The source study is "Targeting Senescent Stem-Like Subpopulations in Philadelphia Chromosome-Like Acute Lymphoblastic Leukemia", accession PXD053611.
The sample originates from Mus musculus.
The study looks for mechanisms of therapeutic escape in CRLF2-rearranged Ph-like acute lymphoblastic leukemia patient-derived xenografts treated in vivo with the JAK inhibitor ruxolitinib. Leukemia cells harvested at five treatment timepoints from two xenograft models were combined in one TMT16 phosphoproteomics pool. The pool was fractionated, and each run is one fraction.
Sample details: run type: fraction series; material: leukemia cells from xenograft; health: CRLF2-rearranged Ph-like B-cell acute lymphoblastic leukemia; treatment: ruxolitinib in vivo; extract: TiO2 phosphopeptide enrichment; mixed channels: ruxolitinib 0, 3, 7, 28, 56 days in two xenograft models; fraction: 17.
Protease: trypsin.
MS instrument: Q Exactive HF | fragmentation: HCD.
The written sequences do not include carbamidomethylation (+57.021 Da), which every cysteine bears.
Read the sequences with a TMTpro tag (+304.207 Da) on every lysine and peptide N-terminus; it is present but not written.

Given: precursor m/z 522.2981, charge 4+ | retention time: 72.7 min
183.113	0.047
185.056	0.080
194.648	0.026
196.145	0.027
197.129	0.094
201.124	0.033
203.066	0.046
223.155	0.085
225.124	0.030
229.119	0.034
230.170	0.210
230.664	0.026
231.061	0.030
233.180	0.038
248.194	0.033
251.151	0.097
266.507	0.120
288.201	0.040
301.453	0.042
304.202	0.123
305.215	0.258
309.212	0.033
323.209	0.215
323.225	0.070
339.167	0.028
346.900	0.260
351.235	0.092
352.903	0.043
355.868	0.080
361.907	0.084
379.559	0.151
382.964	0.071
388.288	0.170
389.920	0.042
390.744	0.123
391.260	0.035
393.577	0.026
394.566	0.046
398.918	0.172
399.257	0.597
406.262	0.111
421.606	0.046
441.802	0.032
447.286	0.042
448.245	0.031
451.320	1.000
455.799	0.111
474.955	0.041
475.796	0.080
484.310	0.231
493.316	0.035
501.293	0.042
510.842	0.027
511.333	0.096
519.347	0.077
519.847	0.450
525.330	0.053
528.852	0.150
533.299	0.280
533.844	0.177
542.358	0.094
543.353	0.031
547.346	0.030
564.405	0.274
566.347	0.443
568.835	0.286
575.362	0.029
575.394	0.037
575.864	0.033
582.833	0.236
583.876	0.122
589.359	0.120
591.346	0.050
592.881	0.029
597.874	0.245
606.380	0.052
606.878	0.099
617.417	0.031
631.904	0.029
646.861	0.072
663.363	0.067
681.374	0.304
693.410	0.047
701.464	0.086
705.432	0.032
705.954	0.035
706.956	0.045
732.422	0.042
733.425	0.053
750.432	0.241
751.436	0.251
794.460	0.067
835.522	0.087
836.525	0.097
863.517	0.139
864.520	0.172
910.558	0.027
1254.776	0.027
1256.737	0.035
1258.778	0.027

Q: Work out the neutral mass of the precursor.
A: 2085.163 Da, obtained as 4 × (m/z − 1.00728).

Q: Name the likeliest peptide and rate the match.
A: {"RRPT[Phospho]LGVQLDDK": "99%"}

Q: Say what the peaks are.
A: y1 (451.320), b4-H3PO4^2+ (399.257), y2 (566.347), y3 (681.374), b6^2+ (533.299), whole tag (305.215), b8-H3PO4^2+ (597.874), b7^2+ (582.833), b6-H3PO4^2+ (484.310), b7-H3PO4^2+ (533.844), b5-H3PO4^2+ (455.799), b6^3+ (355.868), b8^2+ (646.861), y3-H2O (663.363), y4 (794.460), b2^2+ (309.212), b2 (617.417), b4^2+ (448.245)

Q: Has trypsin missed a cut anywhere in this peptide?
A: missed=1; after R1.

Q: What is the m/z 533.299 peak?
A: That peak, m/z 533.299, is b6^2+: the first 6 residues (RRPTLG), charge 2+.

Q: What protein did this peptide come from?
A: THO complex subunit 5 homolog (Thoc5, Q8BKT7), residues 325 to 336.

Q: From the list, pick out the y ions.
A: y1, y2, y3 and y4.